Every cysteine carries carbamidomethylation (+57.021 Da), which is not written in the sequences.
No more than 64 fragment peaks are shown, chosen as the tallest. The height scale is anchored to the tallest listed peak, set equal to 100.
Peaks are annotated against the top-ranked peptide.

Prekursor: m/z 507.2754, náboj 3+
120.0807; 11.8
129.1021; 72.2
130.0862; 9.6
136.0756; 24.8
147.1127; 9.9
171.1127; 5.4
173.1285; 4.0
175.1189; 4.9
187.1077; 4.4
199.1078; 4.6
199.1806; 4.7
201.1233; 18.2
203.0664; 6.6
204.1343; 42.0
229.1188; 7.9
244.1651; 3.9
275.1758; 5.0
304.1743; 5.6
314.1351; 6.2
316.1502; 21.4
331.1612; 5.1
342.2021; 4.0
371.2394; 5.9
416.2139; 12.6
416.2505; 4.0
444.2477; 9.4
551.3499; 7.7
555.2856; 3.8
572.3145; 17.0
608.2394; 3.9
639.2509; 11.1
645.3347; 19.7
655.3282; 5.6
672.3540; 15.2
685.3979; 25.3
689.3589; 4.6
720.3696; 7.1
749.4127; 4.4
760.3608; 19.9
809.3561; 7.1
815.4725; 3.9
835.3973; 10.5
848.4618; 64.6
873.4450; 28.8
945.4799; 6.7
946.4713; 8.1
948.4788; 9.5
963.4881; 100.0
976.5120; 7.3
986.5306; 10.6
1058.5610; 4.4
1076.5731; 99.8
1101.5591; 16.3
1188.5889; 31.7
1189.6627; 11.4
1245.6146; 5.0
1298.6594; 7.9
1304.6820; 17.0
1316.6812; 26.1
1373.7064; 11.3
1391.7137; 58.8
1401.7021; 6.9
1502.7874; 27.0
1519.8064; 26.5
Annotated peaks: 129.1021 y1-H2O, 130.0862 y1-NH3, 136.0756 immonium Y, 147.1127 y1, 187.1077 y2-NH3, 199.1078 b2-NH3, 201.1233 DI-CO internal, 203.0664 SD internal, 204.1343 y2, 229.1188 DI internal, 314.1351 b3-NH3, 316.1502 SDI internal, 331.1612 b3, 342.2021 DIL internal, 416.2139 y4, 416.2505 a4, 444.2477 b4, 555.2856 y5-NH3, 572.3145 y5, 655.3282 b6-NH3, 672.3540 b6, 685.3979 y6, 848.4618 y7, 945.4799 y8-H2O, 963.4881 y8, 1058.5610 y9-H2O, 1076.5731 y9, 1189.6627 y10, 1304.6820 y11, 1316.6812 b11, 1373.7064 b12, 1391.7137 y12, 1519.8064 precursor
Top candidate: KSDILDYLRPDGK (99%)
Formula: C67H110N18O22 | Calculated monoisotopic mass: 1518.8042 Da | Error: +0.1 ppm | Cleavages seen: 11 of 12 | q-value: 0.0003 | Order not shown by the fragments: P10-D11

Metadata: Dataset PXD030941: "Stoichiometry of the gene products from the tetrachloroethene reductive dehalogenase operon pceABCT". Digest: trypsin. Note that the instrument was Orbitrap Exploris 480.